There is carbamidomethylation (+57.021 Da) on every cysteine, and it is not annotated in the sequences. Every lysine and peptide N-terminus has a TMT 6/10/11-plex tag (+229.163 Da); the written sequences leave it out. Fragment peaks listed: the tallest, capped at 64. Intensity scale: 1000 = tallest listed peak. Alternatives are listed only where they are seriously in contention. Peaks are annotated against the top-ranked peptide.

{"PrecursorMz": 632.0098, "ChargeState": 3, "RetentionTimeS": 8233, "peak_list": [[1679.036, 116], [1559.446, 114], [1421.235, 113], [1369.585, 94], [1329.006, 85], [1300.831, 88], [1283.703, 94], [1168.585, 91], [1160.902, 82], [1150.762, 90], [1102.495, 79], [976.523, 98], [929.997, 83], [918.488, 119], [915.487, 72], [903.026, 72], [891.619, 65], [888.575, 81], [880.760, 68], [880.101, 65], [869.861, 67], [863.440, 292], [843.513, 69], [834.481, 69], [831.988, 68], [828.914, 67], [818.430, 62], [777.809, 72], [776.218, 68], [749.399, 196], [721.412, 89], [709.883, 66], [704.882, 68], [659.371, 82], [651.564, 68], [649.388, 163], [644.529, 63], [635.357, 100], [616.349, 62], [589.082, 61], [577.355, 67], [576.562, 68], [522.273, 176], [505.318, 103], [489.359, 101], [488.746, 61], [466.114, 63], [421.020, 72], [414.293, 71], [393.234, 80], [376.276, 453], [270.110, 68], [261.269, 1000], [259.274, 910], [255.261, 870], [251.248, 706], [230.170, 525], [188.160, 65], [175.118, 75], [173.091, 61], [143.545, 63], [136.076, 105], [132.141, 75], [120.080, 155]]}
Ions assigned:
ion	m/z
y1	376.276
y2	489.359
y3	649.388
y6	918.488
b1	393.234
b2	522.273
b3	635.357
b4	749.399
b5	863.440
b6	976.523
imm. Y	136.076
tag ion	230.170
Best match: YELNNLGPDCIK
Confidence in the match: firm
PTMs: only the fixed ones
Theoretical neutral mass: 1893.0072 Da
Precursor error: +0.2 ppm
Order not shown by the fragments: G7-D9

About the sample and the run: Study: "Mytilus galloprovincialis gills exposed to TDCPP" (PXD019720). Species of origin: Mytilus galloprovincialis. Conditions of this sample: run type: fraction series; material: gills; mixed conditions: control, solvent control (acetone) and TDCPP 10 µg/L at 7 and 28 days; extract: high pH reversed-phase peptide fraction; fraction: fraction 4. The sample was digested using trypsin. The mass spectrometer used for acquisition was LTQ Orbitrap Elite.